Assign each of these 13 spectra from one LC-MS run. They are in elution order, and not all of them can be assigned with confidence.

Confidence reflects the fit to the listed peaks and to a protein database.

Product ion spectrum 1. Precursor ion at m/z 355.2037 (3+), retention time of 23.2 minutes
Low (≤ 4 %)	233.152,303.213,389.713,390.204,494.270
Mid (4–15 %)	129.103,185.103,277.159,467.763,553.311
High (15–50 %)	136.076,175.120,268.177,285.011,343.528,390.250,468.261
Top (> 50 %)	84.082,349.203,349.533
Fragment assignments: 175.120 y1; 494.270 y4; 390.204 y6(2+); 468.261 y8(2+); 553.311 b5-NH3; 277.159 b5-NH3(2+); 349.203 parent-H2O(3+); 349.533 parent-NH3(3+); 84.082 K-NH3 immonium; 136.076 Y immonium
Best candidate: KVGERGYVR
Est. probability: 55%
Could also be: KRYQLAER, 10%; anything else, 35%

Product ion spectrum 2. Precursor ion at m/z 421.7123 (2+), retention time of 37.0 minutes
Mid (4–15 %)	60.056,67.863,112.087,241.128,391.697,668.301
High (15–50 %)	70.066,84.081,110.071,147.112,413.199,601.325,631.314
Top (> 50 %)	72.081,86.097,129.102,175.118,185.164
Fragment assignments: nothing assigned
Best candidate: unidentified

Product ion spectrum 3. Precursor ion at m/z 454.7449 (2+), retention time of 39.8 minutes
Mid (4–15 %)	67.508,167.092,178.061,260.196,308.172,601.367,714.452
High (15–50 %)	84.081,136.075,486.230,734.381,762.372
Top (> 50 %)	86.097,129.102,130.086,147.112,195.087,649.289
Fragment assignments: 147.112 y1; 260.196 y2; 486.230 b4; 649.289 b5; 762.372 b6; 129.102 y1-H2O; 130.086 y1-NH3; 734.381 a6; 84.081 K-NH3 immonium; 86.097 L/I immonium; 136.075 Y immonium
Best candidate: RAEEYLK
Est. probability: 65%
Could also be: anything else, 35%

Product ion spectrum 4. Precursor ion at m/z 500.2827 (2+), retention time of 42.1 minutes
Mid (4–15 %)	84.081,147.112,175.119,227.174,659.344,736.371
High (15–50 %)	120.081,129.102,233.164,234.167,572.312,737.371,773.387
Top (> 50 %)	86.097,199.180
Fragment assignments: 175.119 y1; 572.312 y5; 659.344 y6; 773.387 y7; 227.174 b2; 199.180 a2; 86.097 L/I immonium
Best candidate: IINSPTAQR
Est. probability: 90%
Could also be: none
Chemical formula: C42H74N14O14 | Precursor error: -0.0 ppm | Intensity explained: 64% | Bond coverage: 4 of 8 | From protein: DUF1654 domain-containing protein (PP_2452, Q88K40)

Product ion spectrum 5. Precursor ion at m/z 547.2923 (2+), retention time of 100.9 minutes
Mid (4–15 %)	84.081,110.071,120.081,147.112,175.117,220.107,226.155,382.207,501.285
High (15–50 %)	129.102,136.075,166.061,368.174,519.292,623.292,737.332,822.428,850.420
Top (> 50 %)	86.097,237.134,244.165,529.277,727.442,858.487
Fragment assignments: 147.112 y1; 244.165 y2; 623.292 b5; 737.332 b6; 850.420 b7; 129.102 y1-H2O; 226.155 y2-H2O; 822.428 a7; 84.081 K-NH3 immonium; 86.097 L/I immonium; 120.081 F immonium
Best candidate: RFFGDNLPK
Est. probability: 90%
Could also be: none
Chemical formula: C51H76N14O13 | Precursor error: -1.4 ppm | Intensity explained: 41% | Bond coverage: 4 of 8 | From protein: Quality control serine endoprotease DegS (degS, Q88NB1)

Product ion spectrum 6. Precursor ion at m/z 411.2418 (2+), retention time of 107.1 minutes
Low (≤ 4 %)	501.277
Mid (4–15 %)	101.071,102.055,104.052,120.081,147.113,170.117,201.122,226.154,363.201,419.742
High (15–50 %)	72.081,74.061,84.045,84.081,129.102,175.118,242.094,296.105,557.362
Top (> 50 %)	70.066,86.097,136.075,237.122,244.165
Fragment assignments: 147.113 y1; 244.165 y2; 557.362 y5; 129.102 y1-H2O; 226.154 y2-H2O; 74.061 a1; 237.122 a2; 201.122 internal-SL; 70.066 P immonium; 84.081 K-NH3 immonium; 86.097 L/I immonium; 136.075 Y immonium
Best candidate: TYSLLPK
Est. probability: 60%
Could also be: anything else, 40%

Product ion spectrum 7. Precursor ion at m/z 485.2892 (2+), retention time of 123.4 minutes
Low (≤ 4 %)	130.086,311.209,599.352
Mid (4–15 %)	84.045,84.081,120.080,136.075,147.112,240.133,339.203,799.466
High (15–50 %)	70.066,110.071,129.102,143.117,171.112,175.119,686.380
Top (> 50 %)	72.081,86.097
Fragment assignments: 147.112 y1; 599.352 y6; 686.380 y7; 799.466 y8; 171.112 b2; 129.102 y1-H2O; 130.086 y1-NH3; 143.117 a2; 70.066 P immonium; 84.081 K-NH3 immonium; 86.097 L/I immonium
Best candidate: GLLSLPNGAK
Est. probability: 90%
Could also be: none
Chemical formula: C43H76N12O13 | Precursor error: -1.7 ppm | Intensity explained: 65% | Bond coverage: 4 of 9 | From protein: DNA topoisomerase 4 subunit A (parC, Q88DB5)

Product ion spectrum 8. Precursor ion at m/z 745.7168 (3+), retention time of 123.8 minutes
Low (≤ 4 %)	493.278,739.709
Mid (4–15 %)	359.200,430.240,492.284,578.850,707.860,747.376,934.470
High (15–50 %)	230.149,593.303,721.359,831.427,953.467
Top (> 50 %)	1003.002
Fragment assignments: nothing assigned
Best candidate: no confident match

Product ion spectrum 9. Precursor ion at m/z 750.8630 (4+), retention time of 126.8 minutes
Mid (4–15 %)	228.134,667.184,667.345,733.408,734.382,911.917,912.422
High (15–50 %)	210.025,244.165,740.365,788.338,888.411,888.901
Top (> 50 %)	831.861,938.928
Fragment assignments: 244.165 y2; 788.338 y15(2+); 831.861 y16(2+); 888.411 y17(2+); 938.928 y18(2+); 740.365 b6
Best candidate: STKYPYIATVTISAEDRGGDTEASENPK
Est. probability: 60%
Could also be: anything else, 40%

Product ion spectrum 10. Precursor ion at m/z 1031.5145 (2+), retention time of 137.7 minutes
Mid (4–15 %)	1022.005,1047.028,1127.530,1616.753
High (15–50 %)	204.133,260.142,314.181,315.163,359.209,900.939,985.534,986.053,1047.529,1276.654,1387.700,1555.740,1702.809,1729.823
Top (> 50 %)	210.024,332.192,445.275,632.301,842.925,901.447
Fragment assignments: nothing assigned
Best candidate: unidentified

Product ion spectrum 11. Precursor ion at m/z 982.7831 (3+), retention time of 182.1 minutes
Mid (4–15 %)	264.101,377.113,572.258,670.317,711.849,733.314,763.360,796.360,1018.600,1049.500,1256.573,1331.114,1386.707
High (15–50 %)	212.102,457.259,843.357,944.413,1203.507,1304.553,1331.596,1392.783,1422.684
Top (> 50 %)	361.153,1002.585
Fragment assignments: 264.101 y2; 361.153 y3; 1203.507 y12; 1304.553 y13; 377.113 b3; 733.314 b6; 572.258 b10(2+); 1049.500 b19(2+); 670.317 b12-H2O(2+); 763.360 b13-H2O(2+); 212.102 internal-PN
Best candidate: TC[+57.0215]DIKDPAQNITWVTPEGAGGPNYPNM
Est. probability: 85%
Could also be: anything else, 15%
Chemical formula: C127H192N34O43S2 | Precursor error: -1.7 ppm | Intensity explained: 51% | Bond coverage: 8 of 26 | From protein: Electron transfer flavoprotein-ubiquinone oxidoreductase (PP_4203, Q88F95)

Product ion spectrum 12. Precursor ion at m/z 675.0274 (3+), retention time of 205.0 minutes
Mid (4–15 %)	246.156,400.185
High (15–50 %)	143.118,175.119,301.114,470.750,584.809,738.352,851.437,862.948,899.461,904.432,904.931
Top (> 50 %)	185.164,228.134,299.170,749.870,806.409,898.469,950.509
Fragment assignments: 175.119 y1; 470.750 y7(2+); 584.809 y9(2+); 749.870 y13(2+); 806.409 y14(2+); 862.948 y15(2+); 898.469 y16(2+); 228.134 b2; 299.170 b3
Best candidate: VQAILSAGDIDFADYLRR
Est. probability: 90%
Could also be: none
Chemical formula: C90H143N25O28 | Precursor error: +3.4 ppm | Intensity explained: 58% | Bond coverage: 7 of 17 | From protein: Glycerol metabolism activator (agmR, Q88JI4)

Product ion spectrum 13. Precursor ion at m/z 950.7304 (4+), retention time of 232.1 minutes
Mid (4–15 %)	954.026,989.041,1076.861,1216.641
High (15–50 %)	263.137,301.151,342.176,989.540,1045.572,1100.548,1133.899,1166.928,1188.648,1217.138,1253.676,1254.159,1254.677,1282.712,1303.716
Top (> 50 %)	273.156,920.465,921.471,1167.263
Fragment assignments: nothing assigned
Best candidate: no confident match

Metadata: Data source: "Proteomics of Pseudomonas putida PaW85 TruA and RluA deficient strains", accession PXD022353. Organism(s): Pseudomonas putida KT2440. Conditions of this sample: strain: PaW85 (KT2440 isogenic); material: whole cells; genotype: rluA deletion; medium: M9 glucose + casamino acids; time: mid-log phase. The peptides result from digestion with trypsin. Acquisition was done on LTQ Orbitrap XL.